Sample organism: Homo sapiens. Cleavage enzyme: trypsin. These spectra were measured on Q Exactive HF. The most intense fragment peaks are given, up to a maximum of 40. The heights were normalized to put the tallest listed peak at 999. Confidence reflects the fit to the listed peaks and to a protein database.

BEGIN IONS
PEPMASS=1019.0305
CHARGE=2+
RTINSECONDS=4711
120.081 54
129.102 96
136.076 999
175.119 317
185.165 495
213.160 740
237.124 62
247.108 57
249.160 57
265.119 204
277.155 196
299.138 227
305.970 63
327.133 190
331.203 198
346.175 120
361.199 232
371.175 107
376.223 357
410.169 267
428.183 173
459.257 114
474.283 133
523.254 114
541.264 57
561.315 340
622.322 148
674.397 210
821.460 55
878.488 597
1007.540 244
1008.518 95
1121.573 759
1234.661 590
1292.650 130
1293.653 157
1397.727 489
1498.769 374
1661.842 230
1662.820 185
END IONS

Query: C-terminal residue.
Arginine, R.

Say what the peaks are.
[(120.08, "immonium F"), (136.08, "immonium Y"), (175.12, "y1"), (185.17, "a2"), (213.16, "b2"), (237.12, "internal-YT-CO"), (247.11, "internal-YT-H2O"), (249.16, "internal-LY-CO"), (265.12, "internal-YT"), (277.16, "internal-LY"), (299.14, "internal-YY-CO"), (327.13, "internal-YY"), (361.20, "y2"), (376.22, "b3"), (410.17, "internal-YYT-H2O"), (428.18, "internal-YYT"), (474.28, "y3"), (541.26, "internal-LYYT"), (561.32, "y4"), (622.32, "b5-H2O"), (674.40, "y5"), (821.46, "y6"), (878.49, "y7"), (1007.54, "y8"), (1121.57, "y9"), (1234.66, "y10"), (1397.73, "y11"), (1498.77, "y12"), (1661.84, "y13")]

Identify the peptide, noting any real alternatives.
VLYYTYLNEGFLSLWR, near certain